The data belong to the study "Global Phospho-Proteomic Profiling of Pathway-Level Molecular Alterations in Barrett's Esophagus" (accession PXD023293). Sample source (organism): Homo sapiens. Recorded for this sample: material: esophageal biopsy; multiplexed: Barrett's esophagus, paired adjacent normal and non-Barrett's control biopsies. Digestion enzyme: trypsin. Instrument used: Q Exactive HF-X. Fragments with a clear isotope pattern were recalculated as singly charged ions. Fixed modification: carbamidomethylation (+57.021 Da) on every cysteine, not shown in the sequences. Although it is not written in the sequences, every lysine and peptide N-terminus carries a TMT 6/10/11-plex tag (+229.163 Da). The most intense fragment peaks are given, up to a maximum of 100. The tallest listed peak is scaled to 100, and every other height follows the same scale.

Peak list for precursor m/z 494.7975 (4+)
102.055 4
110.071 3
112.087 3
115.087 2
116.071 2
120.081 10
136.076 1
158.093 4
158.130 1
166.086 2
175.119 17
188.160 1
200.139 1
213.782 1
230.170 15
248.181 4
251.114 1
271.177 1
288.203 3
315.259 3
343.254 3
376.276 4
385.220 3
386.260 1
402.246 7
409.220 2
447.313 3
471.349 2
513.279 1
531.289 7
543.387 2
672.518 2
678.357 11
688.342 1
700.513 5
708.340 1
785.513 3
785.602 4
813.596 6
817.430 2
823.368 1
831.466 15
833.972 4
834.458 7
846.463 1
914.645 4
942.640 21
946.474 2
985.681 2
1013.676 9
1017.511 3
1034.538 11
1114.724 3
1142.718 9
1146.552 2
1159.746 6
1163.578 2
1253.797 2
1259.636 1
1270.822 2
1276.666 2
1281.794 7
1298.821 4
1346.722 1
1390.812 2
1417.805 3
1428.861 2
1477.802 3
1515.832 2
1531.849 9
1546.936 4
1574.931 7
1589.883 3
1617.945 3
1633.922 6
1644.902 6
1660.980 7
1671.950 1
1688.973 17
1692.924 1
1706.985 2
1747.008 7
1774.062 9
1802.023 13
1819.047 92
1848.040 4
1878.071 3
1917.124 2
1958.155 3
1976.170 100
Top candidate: IKLEAERFENLR
Confidence: 99%
Calculated mass: 1975.1620 Da; Mass error: -0.6 ppm; Backbone bonds with an ion: 11 of 11; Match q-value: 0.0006; From protein: Serine--tRNA ligase, cytoplasmic (SARS1, P49591); Residues: 122-133; Species: Homo sapiens; Measured neutral mass: 1975.161 Da; Order not shown by the fragments: none
Peak assignments:
175.119 y1
288.203 y2
402.246 y3
531.289 y4
678.357 y5
834.458 y6
1034.538 y8
1163.578 y9
1276.666 y10
1633.922 y11
343.254 b1
700.513 b2
813.596 b3
942.640 b4
1013.676 b5
1142.718 b6
1298.821 b7
1574.931 b9
1688.973 b10
158.093 y1-NH3
271.177 y2-NH3
385.220 y3-NH3
513.279 y4-H2O
817.430 y6-NH3
409.220 y6-NH3++
946.474 y7-NH3
1017.511 y8-NH3
1146.552 y9-NH3
1259.636 y10-NH3
1281.794 b7-NH3
1428.861 b8-NH3
1671.950 b10-NH3
315.259 a1
672.518 a2
785.602 a3
914.645 a4
985.681 a5
1114.724 a6
1270.822 a7
1546.936 a9
1660.980 a10
1976.170 precursor
102.055 immonium E
112.087 immonium R-NH3
120.081 immonium F
230.170 whole tag